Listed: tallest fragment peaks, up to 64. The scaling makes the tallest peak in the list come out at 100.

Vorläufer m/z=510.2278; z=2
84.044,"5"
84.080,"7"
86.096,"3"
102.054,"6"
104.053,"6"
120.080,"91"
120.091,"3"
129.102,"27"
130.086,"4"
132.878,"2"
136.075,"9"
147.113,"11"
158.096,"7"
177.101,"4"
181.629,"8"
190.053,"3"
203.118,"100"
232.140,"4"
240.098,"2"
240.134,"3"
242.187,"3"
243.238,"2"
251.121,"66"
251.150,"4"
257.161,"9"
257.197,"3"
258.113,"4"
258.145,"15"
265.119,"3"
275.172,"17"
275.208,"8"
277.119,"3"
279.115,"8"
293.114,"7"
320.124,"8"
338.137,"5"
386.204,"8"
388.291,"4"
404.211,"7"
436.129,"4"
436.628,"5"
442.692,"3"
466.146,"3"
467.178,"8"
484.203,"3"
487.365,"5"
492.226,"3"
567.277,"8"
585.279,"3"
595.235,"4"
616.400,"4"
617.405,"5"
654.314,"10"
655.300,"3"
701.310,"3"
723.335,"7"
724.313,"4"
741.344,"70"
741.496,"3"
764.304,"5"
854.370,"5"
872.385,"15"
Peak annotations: 84.04 immonium E-H2O | 84.08 immonium K-NH3 | 102.05 immonium E | 104.05 immonium M | 120.08 immonium F | 129.10 y(1)-H2O | 130.09 y(1)-NH3 | 136.08 immonium Y | 147.11 y(1) | 251.12 a(2) | 257.16 y(2)-H2O | 258.15 y(2)-NH3 | 265.12 YE-CO internal | 275.17 y(2) | 279.12 b(2) | 293.11 YE internal | 320.12 SSY-H2O internal | 338.14 SSY internal | 386.20 y(3)-H2O | 404.21 y(3) | 467.18 SSYE internal | 567.28 y(4) | 654.31 y(5) | 723.34 y(6)-H2O | 724.31 y(6)-NH3 | 741.34 y(6) | 854.37 y(7)-H2O | 872.39 y(7)
Candidates, best first:
1. FMSSYEQK 99%
PTMs: none
Matched intensity: 66%
Bonds covered: 7 of 7
Order not fixed by the main ion series: none

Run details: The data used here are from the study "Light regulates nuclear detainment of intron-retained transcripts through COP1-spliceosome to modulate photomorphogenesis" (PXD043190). The specimen is from Arabidopsis thaliana. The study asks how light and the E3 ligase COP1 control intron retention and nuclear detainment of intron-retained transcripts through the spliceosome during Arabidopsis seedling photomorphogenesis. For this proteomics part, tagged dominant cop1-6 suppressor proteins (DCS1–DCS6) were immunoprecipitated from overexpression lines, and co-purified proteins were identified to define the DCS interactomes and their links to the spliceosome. The sample: genotype: DCS3 overexpression (HA tag); treatment: immunoprecipitation bait DCS3 (HA tag). Proteins were digested with trypsin. Acquired on Orbitrap Fusion with HCD.